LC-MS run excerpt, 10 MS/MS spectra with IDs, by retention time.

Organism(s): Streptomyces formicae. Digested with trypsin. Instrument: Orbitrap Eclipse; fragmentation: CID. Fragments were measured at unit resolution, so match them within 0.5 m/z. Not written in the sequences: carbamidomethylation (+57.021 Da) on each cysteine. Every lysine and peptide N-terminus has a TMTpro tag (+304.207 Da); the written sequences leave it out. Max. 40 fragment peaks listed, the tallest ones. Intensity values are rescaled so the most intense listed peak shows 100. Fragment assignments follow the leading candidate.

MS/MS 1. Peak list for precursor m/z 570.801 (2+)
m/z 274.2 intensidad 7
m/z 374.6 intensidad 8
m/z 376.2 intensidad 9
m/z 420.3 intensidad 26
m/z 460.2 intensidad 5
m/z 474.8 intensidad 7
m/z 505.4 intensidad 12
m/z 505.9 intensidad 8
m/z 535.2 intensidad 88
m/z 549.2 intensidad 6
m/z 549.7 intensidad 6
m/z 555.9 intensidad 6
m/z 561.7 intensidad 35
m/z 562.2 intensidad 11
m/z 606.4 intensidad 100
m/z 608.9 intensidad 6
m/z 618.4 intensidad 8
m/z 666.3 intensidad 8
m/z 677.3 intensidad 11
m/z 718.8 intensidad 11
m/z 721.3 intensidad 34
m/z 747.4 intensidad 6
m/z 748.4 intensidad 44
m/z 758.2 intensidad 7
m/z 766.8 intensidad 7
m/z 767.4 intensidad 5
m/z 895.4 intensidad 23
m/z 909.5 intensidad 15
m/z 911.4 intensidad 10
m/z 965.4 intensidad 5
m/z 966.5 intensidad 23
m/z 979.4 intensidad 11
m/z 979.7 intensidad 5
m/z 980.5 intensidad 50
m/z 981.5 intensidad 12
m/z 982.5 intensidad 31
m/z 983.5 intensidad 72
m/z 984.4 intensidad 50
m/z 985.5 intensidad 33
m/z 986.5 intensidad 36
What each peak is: 376.2 = y3-NH3, 420.3 = b1, 535.2 = b2 or y5, 561.7 = p-H2O^2, 606.4 = y6 or b3, 677.3 = b4, 721.3 = y7, 748.4 = b5, 895.4 = b6, 966.5 = b7
Top hit: DDAAAFAR 99%
Matched intensity: 46% | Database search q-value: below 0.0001 | Protein match: SgaA (KY5_0274, A0A291Q127) | Protein's organism: Streptomyces formicae | Precursor neutral mass: 1139.587 Da | Residues the ladder does not order: D2-A4

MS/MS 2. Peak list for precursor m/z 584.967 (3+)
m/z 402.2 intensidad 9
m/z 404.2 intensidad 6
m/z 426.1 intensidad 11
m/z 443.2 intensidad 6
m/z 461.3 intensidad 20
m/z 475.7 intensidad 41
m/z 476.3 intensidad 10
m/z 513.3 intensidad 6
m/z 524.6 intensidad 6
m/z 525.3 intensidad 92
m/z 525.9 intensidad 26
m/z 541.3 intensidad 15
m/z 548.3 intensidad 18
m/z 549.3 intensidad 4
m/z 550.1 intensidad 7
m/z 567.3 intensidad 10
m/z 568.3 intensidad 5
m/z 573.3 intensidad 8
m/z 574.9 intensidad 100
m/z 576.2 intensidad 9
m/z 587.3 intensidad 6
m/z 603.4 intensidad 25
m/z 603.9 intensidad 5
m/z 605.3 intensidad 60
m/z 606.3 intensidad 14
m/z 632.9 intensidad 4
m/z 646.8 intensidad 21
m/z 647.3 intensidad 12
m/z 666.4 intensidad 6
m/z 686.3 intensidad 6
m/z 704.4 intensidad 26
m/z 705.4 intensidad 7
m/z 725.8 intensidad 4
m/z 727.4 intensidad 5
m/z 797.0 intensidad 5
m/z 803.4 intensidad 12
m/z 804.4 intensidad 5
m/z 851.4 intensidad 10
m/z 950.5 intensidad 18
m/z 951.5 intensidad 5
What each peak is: 402.2 = y8^2, 404.2 = y3, 461.3 = y4, 475.7 = b6^2, 525.3 = b7^2, 548.3 = y5, 549.3 = y5+i, 574.9 = b8^2, 587.3 = y6-H2O, 603.4 = b9^2, 605.3 = y6, 606.3 = y6+i, 646.8 = b10^2, 666.4 = b11-H2O^2, 704.4 = y7, 705.4 = y7+i, 725.8 = b12^2, 803.4 = y8, 804.4 = y8+i, 851.4 = b5, 950.5 = b6, 951.5 = b6+i
Top hit: AECDAVVVGSGTQR 99%
Matched intensity: 77% | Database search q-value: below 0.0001 | Protein match: Riboflavin biosynthesis protein RibD (KY5_1194c, A0A291Q3M6) | Protein's organism: Streptomyces formicae | Precursor neutral mass: 1751.879 Da | Residues the ladder does not order: A1-A5, Q13-R14

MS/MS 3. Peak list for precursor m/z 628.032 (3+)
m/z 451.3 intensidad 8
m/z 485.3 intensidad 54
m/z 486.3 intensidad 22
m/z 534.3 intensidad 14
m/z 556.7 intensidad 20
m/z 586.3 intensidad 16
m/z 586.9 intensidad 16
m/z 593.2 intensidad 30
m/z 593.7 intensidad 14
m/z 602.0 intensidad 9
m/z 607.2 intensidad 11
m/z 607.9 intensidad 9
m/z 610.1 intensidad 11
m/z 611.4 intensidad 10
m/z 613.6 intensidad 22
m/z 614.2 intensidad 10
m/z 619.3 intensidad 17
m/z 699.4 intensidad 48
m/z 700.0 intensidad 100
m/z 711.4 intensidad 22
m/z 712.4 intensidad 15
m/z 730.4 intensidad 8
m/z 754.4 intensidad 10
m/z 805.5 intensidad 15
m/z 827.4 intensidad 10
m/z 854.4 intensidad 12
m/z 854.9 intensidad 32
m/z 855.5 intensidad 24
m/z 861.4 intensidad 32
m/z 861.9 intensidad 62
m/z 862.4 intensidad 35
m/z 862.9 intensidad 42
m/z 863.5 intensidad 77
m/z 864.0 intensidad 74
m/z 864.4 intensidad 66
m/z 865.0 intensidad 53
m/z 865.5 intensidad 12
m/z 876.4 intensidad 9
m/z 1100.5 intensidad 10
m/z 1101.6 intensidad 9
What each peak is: 485.3 = y5, 486.3 = y5+i, 534.3 = b3, 586.3 = b9^2, 614.2 = y6, 699.4 = b11^2, 711.4 = y7, 730.4 = b5, 754.4 = y15^2, 854.9 = b15^2
Top hit: AGTPVTALRPEPGGVR 90%
Matched intensity: 22% | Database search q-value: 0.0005 | Protein match: Salicylate hydroxylase (KY5_6593c, A0A291QIS9) | Protein's organism: Streptomyces formicae | Precursor neutral mass: 1881.074 Da | Residues the ladder does not order: G2-T3, P4-V5, T6-R9, P12-V15

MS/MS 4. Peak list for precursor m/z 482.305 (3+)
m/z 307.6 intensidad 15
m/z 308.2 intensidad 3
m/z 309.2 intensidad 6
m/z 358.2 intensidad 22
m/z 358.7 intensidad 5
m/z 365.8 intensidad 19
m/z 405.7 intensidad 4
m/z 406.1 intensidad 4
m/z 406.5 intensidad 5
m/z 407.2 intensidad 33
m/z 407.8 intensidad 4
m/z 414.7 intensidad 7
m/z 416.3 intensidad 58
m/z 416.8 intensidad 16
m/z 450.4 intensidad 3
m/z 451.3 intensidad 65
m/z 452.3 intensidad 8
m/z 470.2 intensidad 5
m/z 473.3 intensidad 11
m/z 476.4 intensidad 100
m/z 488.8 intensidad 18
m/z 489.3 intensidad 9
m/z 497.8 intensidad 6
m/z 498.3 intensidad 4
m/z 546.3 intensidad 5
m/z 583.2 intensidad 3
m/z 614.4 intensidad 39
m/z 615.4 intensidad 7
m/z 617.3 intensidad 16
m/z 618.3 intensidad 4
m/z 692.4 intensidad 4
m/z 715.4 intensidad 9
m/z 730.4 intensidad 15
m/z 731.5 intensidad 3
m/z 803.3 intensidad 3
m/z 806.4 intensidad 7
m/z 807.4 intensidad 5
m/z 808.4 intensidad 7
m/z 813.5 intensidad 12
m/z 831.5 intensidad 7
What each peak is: 307.6 = y2^2, 358.2 = y3^2, 365.8 = b4^2, 407.2 = b5-H2O^2, 414.7 = y4^2, 416.3 = b5^2, 450.4 = y5^2, 451.3 = y1, 452.3 = y1+i, 476.4 = p-H2O^3, 488.8 = b6-H2O^2, 546.3 = b2, 614.4 = y2, 615.4 = y2+i, 617.3 = b3, 618.3 = b3+i, 715.4 = y3, 730.4 = b4, 731.5 = b4+i, 813.5 = b5-H2O, 831.5 = b5
Top hit: QIALTYK 99%
Matched intensity: 81% | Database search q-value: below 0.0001 | Precursor neutral mass: 1443.893 Da | Residues the ladder does not order: Q1-I2

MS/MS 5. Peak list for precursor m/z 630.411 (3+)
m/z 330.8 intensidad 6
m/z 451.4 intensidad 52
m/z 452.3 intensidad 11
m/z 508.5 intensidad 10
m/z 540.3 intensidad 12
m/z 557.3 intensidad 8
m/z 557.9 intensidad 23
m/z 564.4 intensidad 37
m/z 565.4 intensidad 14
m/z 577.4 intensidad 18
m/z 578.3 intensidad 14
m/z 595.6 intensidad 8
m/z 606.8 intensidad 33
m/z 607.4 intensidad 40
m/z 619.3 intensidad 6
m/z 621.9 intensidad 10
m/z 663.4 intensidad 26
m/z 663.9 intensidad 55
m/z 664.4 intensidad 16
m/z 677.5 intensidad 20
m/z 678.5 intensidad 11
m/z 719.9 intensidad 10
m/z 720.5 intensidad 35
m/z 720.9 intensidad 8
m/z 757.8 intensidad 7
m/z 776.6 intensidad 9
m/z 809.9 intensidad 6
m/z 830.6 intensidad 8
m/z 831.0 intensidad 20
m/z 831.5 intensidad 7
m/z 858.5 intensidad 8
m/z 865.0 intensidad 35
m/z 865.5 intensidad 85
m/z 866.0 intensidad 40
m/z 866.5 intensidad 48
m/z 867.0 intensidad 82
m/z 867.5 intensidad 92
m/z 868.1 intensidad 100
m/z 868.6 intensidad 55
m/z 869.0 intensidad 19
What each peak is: 330.8 = b4^2, 451.4 = y1, 452.3 = y1+i, 557.3 = b9^2, 564.4 = y2, 565.4 = y2+i, 606.8 = b10^2, 663.9 = b11^2, 677.5 = y3, 678.5 = y3+i, 719.9 = b12^2 or y11-H2O^2, 757.8 = y12^2, 776.6 = y4
Top hit: AGARPVASVVLLK 99%
Matched intensity: 25% | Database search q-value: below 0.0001 | Protein match: RNA-binding protein (KY5_2122c, A0A291Q5R7) | Protein's organism: Streptomyces formicae | Precursor neutral mass: 1888.211 Da | Residues the ladder does not order: G2-R4, P5-V9

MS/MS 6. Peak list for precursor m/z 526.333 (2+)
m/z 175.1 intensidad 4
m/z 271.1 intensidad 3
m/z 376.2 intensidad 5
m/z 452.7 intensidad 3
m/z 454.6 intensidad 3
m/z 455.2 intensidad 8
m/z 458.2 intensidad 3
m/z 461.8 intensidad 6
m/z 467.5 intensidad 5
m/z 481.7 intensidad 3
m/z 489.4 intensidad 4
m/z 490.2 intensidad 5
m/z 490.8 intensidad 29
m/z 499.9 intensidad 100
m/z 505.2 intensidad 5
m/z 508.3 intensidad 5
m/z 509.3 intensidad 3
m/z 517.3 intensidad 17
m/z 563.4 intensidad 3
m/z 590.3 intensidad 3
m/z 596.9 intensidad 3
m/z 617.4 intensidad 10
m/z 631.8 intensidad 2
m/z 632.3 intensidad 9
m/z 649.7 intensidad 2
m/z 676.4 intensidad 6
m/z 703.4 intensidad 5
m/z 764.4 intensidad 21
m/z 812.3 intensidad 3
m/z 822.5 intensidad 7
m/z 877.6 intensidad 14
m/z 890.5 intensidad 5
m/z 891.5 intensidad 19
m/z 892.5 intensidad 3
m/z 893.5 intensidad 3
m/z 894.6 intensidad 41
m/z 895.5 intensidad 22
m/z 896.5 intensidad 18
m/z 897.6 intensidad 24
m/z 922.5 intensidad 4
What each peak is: 175.1 = y1, 271.1 = y2-NH3, 376.2 = b1, 489.4 = b2, 517.3 = p-H2O^2, 563.4 = y5, 617.4 = b4, 676.4 = y6, 764.4 = b5, 877.6 = b6
Top hit: ALGAFLR 99%
Matched intensity: 20% | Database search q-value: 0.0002 | Protein match: Putative ATP-dependent helicase lhr (KY5_5887c, A0A291QHI9) | Protein's organism: Streptomyces formicae | Precursor neutral mass: 1050.651 Da | Residues the ladder does not order: G3-A4

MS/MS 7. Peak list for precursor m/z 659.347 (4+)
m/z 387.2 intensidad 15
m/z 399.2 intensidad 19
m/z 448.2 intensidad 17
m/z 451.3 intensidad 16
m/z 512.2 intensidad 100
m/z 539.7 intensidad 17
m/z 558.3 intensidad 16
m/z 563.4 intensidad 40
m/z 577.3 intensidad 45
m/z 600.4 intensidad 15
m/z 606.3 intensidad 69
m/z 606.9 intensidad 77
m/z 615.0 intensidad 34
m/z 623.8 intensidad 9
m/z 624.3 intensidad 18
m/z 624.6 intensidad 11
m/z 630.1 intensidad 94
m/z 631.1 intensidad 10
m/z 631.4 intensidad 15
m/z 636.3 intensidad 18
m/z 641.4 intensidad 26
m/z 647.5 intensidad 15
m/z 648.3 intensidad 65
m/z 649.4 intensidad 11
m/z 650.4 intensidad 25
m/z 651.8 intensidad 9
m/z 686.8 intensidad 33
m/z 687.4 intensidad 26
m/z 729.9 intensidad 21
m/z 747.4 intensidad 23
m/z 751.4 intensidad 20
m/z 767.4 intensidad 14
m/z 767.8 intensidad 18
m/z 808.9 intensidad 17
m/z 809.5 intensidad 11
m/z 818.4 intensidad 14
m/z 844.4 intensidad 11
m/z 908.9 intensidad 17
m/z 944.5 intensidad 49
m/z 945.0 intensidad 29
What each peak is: 387.2 = b5^2, 448.2 = y3, 577.3 = y4, 631.4 = y11^2, 648.3 = y5, 649.4 = y5+i, 651.8 = b10^2, 687.4 = b11^2, 747.4 = y6, 751.4 = b12^2, 808.9 = b13^2, 818.4 = y7, 844.4 = b14^2, 908.9 = b15^2, 944.5 = b16^2
Top hit: AAAVRPGFDLAQDAEAVAEICR 99%
Matched intensity: 32% | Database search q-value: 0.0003 | Protein match: Signal transduction response regulator / Tetratricopeptide repeat-containing protein (KY5_3854c, A0A291QB55) | Protein's organism: Streptomyces formicae | Precursor neutral mass: 2633.359 Da | Residues the ladder does not order: A1-R5, P6-L10, I20-R22

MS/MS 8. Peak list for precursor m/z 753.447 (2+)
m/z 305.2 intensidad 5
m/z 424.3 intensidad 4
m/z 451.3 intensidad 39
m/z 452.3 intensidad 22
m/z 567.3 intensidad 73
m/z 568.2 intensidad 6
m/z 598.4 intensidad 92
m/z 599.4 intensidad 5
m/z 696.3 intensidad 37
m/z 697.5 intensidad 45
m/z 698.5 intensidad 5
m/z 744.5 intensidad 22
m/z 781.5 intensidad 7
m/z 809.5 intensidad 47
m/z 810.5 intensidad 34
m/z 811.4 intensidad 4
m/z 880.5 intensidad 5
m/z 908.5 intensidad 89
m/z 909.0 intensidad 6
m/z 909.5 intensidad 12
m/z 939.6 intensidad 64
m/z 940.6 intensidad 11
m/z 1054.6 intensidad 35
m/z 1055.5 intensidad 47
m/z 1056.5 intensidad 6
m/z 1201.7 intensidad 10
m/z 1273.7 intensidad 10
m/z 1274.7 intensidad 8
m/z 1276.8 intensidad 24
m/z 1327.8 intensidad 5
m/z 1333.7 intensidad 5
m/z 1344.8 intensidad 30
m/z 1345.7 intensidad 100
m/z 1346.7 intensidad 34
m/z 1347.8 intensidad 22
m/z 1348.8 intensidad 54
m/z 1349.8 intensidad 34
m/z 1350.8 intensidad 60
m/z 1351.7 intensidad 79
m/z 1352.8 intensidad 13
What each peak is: 424.3 = a1, 451.3 = y1, 452.3 = b1, 567.3 = b2, 568.2 = b2+i, 598.4 = y2, 599.4 = y2+i, 696.3 = b3, 697.5 = y3, 698.5 = y3+i, 744.5 = p-H2O^2, 781.5 = a4, 809.5 = b4, 810.5 = y4, 811.4 = y4+i, 880.5 = a5, 908.5 = b5, 939.6 = y5, 940.6 = y5+i, 1054.6 = y6, 1055.5 = b6, 1056.5 = b6+i
Top hit: FDELVFK 99%
Matched intensity: 58% | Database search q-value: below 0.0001 | Precursor neutral mass: 1504.879 Da | Residues the ladder does not order: none

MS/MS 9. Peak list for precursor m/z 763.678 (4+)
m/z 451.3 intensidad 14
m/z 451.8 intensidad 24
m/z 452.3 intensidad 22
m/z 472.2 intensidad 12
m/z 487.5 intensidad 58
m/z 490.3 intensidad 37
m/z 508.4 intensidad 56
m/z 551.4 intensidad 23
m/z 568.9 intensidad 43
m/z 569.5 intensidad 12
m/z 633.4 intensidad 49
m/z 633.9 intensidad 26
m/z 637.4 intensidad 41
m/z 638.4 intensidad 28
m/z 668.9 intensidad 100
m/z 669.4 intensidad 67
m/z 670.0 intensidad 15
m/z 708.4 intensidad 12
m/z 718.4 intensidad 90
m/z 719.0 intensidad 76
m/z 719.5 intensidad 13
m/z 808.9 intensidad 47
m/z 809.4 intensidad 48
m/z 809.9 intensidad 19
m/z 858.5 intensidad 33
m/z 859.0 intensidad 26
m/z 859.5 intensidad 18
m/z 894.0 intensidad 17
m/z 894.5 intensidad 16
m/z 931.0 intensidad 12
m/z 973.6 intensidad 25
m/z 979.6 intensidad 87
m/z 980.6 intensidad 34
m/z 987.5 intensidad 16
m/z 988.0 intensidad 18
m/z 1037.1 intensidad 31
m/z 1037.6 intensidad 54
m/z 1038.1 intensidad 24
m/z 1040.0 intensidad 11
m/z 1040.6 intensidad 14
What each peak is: 451.3 = y1, 508.4 = y2, 637.4 = y3, 708.4 = y4, 809.4 = y14^2, 858.5 = y15^2, 894.0 = y16^2, 931.0 = b16^2, 973.6 = b7, 979.6 = y7, 980.6 = y7+i, 988.0 = b17^2, 1037.6 = b18^2, 1040.6 = y18^2
Top hit: VDALQAAYEAVSPAAVLVPSSAEGK 90%
Matched intensity: 34% | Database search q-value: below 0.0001 | Protein match: Electron transfer flavoprotein, alpha subunit (KY5_0896c, A0A291Q368) | Protein's organism: Streptomyces formicae | Precursor neutral mass: 3050.683 Da | Residues the ladder does not order: V1-A7, Y8-E9, S12-V16, P19-S21

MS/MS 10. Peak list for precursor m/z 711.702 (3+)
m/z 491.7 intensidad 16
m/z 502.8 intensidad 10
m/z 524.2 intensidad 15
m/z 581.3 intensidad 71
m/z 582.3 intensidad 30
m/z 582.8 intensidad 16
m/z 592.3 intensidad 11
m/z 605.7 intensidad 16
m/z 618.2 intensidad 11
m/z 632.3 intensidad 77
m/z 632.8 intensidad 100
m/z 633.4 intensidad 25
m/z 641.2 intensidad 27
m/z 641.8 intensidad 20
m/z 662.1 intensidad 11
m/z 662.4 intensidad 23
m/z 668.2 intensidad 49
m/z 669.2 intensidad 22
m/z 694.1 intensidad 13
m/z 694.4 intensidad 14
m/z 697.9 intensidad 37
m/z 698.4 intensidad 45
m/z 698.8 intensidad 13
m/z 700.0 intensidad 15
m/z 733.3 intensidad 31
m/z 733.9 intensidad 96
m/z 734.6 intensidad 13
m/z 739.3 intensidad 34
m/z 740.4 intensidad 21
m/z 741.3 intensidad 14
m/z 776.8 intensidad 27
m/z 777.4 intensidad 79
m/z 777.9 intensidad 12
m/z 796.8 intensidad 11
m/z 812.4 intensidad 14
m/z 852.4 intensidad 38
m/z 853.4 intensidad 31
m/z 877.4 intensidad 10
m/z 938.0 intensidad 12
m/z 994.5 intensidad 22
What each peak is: 524.2 = y4, 581.3 = y5, 582.3 = y5+i, 582.8 = b8-H2O^2, 592.3 = b8^2, 632.3 = b9-H2O^2, 641.2 = b9^2, 668.2 = y6, 669.2 = y6+i, 698.4 = b10^2, 733.3 = b11^2, 739.3 = y7, 740.4 = y7+i, 777.4 = b12^2, 852.4 = y8, 877.4 = b5
Top hit: VEGTWFGTVLASGFDSR 90%
Matched intensity: 50% | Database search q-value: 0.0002 | Protein match: Diacylglycerol kinase-related protein (KY5_1433c, A0A291Q400) | Protein's organism: Streptomyces formicae | Precursor neutral mass: 2132.084 Da | Residues the ladder does not order: V1-W5, F6-T8, F14-R17